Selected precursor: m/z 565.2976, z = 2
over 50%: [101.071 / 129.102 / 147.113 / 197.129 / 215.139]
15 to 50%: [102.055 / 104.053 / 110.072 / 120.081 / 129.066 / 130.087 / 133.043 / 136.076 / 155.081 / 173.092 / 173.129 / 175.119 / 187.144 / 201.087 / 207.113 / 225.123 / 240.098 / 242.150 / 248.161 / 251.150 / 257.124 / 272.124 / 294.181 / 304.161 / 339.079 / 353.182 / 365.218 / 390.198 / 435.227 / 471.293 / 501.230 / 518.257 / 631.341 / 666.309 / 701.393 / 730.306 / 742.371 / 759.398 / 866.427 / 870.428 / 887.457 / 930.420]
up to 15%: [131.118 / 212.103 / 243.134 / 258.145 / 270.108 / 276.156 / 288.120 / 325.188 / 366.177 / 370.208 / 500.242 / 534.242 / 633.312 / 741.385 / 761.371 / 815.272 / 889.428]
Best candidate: ELQQLQNEK [near certain]
Modifications: none | Theoretical neutral mass: 1128.5775 Da | Precursor error: +2.8 ppm | Share of listed intensity explained: 44% | Bonds covered: 7 of 8 | Source protein: STE20-like serine/threonine-protein kinase isoform X1 (LOC116304580, A0A6P8IVR7) | Protein positions: 1063-1071 | Residues whose order the peaks leave open: E1-L2
Labelled peaks: y1-H2O (129.102) | a2 (215.139) | imm Q (101.071) | y1 (147.113) | b3-H2O (353.182) | y1-NH3 (130.087) | y7-NH3 (870.428) | y5 (631.341) | y3 (390.198) | b2-H2O (225.123) | a1 (102.055) | y6 (759.398) | y4-NH3 (501.230) | y4 (518.257) | y6-NH3 (742.371) | y7 (887.457) | y7-H2O²⁺ (435.227) | b2 (243.134) | y2-H2O (258.145) | y4-H2O (500.242) | internal-LQQ (370.208) | y2 (276.156) | y6-H2O (741.385)

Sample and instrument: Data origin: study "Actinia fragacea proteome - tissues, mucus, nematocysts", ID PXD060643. Species sampled: Actinia fragacea. The sample: extract: SDT buffer protein extract, trypsin digest. Cleaved with trypsin. Acquisition details: instrument Q Exactive HF, fragmentation HCD.